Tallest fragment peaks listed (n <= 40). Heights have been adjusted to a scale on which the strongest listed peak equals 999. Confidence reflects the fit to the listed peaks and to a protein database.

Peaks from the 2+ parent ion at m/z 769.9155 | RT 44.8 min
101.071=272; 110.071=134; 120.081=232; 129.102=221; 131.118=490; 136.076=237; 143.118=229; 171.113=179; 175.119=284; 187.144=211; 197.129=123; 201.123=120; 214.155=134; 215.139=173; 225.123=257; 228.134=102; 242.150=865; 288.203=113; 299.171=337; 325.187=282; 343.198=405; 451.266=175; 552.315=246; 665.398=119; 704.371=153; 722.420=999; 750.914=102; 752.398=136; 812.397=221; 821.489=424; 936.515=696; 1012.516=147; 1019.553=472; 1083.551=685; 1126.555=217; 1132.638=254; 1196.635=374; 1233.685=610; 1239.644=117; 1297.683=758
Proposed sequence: LQTLM(ox)DVGLTYIR (near certain)
Mods: oxidation on M5 | Elemental formula: C68H115N17O21S | Mass error: -0.6 ppm | Explained intensity: 76% | Bonds covered: 11 of 12 | Observed mass: 1537.816 Da | Order not shown by the fragments: L1-Q2
Assigned peaks:
- 101.071: Imm-Q
- 136.076: Imm-Y
- 175.119: y1+
- 187.144: int TL-CO
- 197.129: int TL-H2O
- 214.155: a2+
- 215.139: int TL
- 225.123: b2-NH3+
- 242.150: b2+
- 288.203: y2+
- 325.187: b3-H2O+
- 343.198: b3+
- 451.266: y3+
- 552.315: y4+
- 665.398: y5+
- 704.371: y12-H2O++
- 722.420: y6+
- 821.489: y7+
- 936.515: y8+
- 1019.553: y9-CH4SO+
- 1083.551: y9+
- 1132.638: y10-CH4SO+
- 1196.635: y10+
- 1233.685: y11-CH4SO+
- 1297.683: y11+
Likely co-fragmented peptide: AVQLNSLSGFC(cam)LTK (2+), giving b2+ 171.113, b3+ 299.171, y7+ 812.397, y9+ 1012.516, y10+ 1126.555, y11+ 1239.644

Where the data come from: Protease: trypsin. Note that the data were acquired on Orbitrap Exploris 480 with HCD fragmentation.